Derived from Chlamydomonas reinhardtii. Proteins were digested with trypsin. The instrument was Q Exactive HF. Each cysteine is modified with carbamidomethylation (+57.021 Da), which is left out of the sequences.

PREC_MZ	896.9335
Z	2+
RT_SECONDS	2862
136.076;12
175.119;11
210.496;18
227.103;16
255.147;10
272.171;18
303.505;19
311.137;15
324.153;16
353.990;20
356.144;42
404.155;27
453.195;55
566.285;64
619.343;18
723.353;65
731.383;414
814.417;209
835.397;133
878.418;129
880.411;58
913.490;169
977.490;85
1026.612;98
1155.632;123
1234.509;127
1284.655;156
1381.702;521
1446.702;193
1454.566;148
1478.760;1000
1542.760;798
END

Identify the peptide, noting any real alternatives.
YSPPEELVM[Oxidation]PQSFPR
Match probability: 99%

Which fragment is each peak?
1478.760 y13-CH4SO
1542.760 y13
1381.702 y12-CH4SO
731.383 y6
814.417 y7-CH4SO
913.490 y8-CH4SO
1284.655 y11-CH4SO
878.418 y7
977.490 y8
723.353 y12²⁺
566.285 internal-PPEEL
453.195 internal-PPEE
356.144 internal-PEE
272.171 y2
324.153 internal-PPE
136.076 immonium Y
175.119 y1
255.147 y2-NH3